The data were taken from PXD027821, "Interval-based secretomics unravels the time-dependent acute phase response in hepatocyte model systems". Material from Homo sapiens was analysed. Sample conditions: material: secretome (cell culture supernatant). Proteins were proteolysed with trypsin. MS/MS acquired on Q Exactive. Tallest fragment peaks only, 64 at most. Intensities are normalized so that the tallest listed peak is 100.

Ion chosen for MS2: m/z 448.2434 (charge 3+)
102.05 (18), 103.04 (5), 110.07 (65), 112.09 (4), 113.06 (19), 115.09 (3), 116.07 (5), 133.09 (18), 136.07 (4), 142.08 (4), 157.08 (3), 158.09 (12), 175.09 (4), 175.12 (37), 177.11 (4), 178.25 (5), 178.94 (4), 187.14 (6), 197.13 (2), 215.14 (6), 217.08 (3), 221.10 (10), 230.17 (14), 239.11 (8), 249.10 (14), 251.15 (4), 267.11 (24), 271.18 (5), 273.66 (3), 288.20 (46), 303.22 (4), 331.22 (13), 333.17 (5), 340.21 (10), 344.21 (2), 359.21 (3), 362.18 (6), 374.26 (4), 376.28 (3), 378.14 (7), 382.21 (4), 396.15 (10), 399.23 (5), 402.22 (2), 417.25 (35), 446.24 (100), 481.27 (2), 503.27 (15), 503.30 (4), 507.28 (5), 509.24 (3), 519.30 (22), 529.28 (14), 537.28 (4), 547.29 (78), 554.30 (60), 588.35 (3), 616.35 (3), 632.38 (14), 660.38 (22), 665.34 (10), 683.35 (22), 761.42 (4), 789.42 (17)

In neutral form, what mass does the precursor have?
1341.708 Da, the result of (m/z minus 1.00728) times 3.

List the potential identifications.
[TMT6plex]-TDTLEHELR, probability 0.99

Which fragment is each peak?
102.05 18 immonium E
103.04 5 ?
110.07 65 immonium H
112.09 4 immonium R-NH3
113.06 19 ?
115.09 3 ?
116.07 5 ?
133.09 18 ?
136.07 4 ?
142.08 4 ?
157.08 3 ?
158.09 12 y1-NH3
175.09 4 ?
175.12 37 y1
177.11 4 ?
178.25 5 ?
178.94 4 ?
187.14 6 internal-TL-CO
197.13 2 internal-TL-H2O
215.14 6 internal-TL
217.08 3 internal-DT
221.10 10 ?
230.17 14 intact tag
239.11 8 internal-EH-CO
249.10 14 internal-EH-H2O
251.15 4 ?
267.11 24 internal-EH
271.18 5 y2-NH3
273.66 3 ?
288.20 46 y2
303.22 4 a1
331.22 13 b1
333.17 5 y5-H2O++
340.21 10 ?
344.21 2 ?
359.21 3 ?
362.18 6 ?
374.26 4 ?
376.28 3 ?
378.14 7 internal-EHE-H2O
382.21 4 ?
396.15 10 internal-EHE
399.23 5 y3-H2O
402.22 2 ?
417.25 35 y3
446.24 100 b2
481.27 2 ?
503.27 15 ?
503.30 4 ?
507.28 5 ?
509.24 3 internal-LEHE
519.30 22 a3
529.28 14 b3-H2O
537.28 4 y4-NH3
547.29 78 b3
554.30 60 y4
588.35 3 ?
616.35 3 ?
632.38 14 a4
660.38 22 b4
665.34 10 y5-H2O
683.35 22 y5
761.42 4 a5
789.42 17 b5

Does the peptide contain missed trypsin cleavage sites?
It has none.

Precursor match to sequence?
We calculate m/z 448.2437, so the error is -0.6 ppm.

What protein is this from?
Tax1-binding protein 1 (TAX1BP1, Q86VP1), residues 424 to 432.